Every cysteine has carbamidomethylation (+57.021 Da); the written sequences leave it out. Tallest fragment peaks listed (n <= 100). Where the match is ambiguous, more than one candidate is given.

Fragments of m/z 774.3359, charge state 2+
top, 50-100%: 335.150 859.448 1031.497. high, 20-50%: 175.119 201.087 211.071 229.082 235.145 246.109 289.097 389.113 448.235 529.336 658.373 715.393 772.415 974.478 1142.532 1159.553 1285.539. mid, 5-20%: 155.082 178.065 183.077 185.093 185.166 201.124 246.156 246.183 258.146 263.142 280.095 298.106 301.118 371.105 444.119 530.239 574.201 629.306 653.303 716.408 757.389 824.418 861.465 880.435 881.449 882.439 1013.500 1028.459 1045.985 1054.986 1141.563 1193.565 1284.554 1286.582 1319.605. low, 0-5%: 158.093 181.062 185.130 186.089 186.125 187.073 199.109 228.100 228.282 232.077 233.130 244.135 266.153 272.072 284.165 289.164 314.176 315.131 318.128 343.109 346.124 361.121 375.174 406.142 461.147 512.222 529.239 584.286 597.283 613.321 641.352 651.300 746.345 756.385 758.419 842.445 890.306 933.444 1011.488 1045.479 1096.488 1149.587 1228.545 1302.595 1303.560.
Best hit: (ac)-DACQGDSGGPLLCR, 0.80; or other, 0.20
Measured neutral mass: 1546.657 Da
Fragment ions: {"internal GP": 155.082, "y1-NH3": 158.093, "y1": 175.119, "internal QG": 186.089, "a2": 201.087, "b2-H2O": 211.071, "b2": 229.082, "internal AC": 232.077, "internal CQ": 289.097, "y2-NH3": 318.128, "y2": 335.150, "a3": 361.121, "b3-H2O": 371.105, "b3": 389.113, "y3": 448.235, "internal CQGD": 461.147, "y5-NH3": 641.352, "y5": 658.373, "y6": 715.393, "y7": 772.415, "y8": 859.448, "b9": 890.306, "y9": 974.478, "y10": 1031.497, "y11-NH3": 1142.532, "y11": 1159.553}

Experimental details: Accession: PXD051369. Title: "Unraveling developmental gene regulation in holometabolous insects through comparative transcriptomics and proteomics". Biological source: Bombyx mori. Recorded for this sample: material: whole animal; time: egg, freshly laid (white); stage: egg. Cleavage enzyme: trypsin. Fragmentation was carried out by HCD, with Orbitrap Exploris 480 as the instrument.